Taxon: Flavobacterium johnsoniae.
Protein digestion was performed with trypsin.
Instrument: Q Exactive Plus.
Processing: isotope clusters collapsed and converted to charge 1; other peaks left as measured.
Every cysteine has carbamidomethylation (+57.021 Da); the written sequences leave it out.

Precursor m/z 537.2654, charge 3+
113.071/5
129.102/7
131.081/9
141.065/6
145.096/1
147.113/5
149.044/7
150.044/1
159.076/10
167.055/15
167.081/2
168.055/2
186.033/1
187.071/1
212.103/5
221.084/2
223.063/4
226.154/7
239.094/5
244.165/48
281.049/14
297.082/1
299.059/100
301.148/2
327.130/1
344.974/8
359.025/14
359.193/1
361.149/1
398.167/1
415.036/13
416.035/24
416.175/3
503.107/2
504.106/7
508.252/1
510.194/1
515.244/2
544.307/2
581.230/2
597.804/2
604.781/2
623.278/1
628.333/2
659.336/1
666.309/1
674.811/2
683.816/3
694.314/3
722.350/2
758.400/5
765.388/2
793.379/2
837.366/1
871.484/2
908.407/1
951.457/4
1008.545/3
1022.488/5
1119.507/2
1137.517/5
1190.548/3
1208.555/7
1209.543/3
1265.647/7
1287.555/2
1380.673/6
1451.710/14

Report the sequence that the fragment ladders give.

Taking the precursor at m/z 537.2654 with its charge of 3+, we get a neutral mass of 1608.774 Da.

Start at 19.018 (water plus a proton) and follow the y series from the C-terminus:
y1 147.113: +128.095 = K
y2 244.165: +97.052 = P
y3 359.193: +115.028 = D
y5 544.307: +185.114 = maybe G + K; order not shown
y6 659.336: +115.029 = D
y7 758.400: +99.064 = V
y8 871.484: +113.084 = L/I
y9 1008.545: +137.061 = H
y(n) 1265.647: +257.102 = maybe A + W, or C(+57.02) + P, or E + Q; order not shown
y(n) 1380.673: +115.026 = D
y(n) 1451.710: +71.037 = A
Final y -> MH+: 158.07 = maybe A + S, or G + T; order not shown

Reading from the N-terminal end, the b series starts at a proton (1.007):
b2 159.076: +158.069 = maybe A + S, or G + T; order not shown
b(n) 416.175: +257.099 = maybe A + W, or C(+57.02) + P, or E + Q; order not shown
b(n) 951.457: +535.282 = a gap (residues unknown)

Joining the ladders at b 416.175 and y 1265.647: 71.03 = A
Joining the ladders at b 416.175 and y 1008.545: 186.07 = maybe W, or A + D, or E + G; order not shown

These singly charged ions give only part of the sequence: [158.069]ADA[186.07]HLVD[185.114]DPK. L = Leu or Ile.

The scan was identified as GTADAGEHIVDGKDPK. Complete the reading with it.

The gap of 158.069 is GT, calculated 158.069.
The gap of 186.07 is GE, calculated 186.064.
The gap of 185.114 is GK, calculated 185.116.
The peptide's calculated mass is 1608.774 Da.

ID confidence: 99%
Ion assignments: 129.102: y1-H2O, 131.081: a2, 141.065: b2-H2O, 147.113: y1, 159.076: b2, 212.103: b3-H2O, 226.154: y2-H2O, 244.165: y2, 301.148: internal-DGK, 327.130: b4-H2O, 359.193: y3, 361.149: b8-H2O²⁺, 398.167: b5-H2O, 416.175: b5, 544.307: y5, 597.804: y11²⁺, 659.336: y6, 674.811: b14-H2O²⁺, 683.816: b14²⁺, 758.400: y7, 871.484: y8, 951.457: b10, 1008.545: y9, 1265.647: y12, 1380.673: y13, 1451.710: y14